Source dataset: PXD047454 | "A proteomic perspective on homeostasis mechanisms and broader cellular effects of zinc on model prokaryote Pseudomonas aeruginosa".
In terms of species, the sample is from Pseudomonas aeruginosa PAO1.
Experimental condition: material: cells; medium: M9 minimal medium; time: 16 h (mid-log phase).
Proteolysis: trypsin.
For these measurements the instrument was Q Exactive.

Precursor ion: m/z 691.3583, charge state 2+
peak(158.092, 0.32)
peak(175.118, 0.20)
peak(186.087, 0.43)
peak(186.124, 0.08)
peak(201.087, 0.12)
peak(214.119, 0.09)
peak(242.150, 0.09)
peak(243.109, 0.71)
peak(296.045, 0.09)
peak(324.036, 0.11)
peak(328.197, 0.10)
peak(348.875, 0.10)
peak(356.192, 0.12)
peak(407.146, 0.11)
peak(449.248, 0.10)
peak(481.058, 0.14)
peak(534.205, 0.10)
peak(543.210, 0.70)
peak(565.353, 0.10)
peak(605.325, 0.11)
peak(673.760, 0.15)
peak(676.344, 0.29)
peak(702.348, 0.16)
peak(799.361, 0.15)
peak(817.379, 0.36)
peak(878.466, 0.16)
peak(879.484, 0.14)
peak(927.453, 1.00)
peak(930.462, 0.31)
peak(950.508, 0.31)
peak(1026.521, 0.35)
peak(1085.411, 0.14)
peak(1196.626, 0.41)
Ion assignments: 927.453 = y_9 | 1026.521 = y_10 +V | 1196.626 = y_12 +GL | 186.087 = b_2 +NA | 243.109 = b_3 +G | 356.192 = b_4 +L | 158.092 = a_2 | 328.197 = a_4 | 242.150 = internal AGL
Likeliest peptide: NAGLVPAVVYGGDK with a sodium ion in place of a proton (+21.982 Da); the site is not settled, toss-up
Measured neutral mass: 1380.702 Da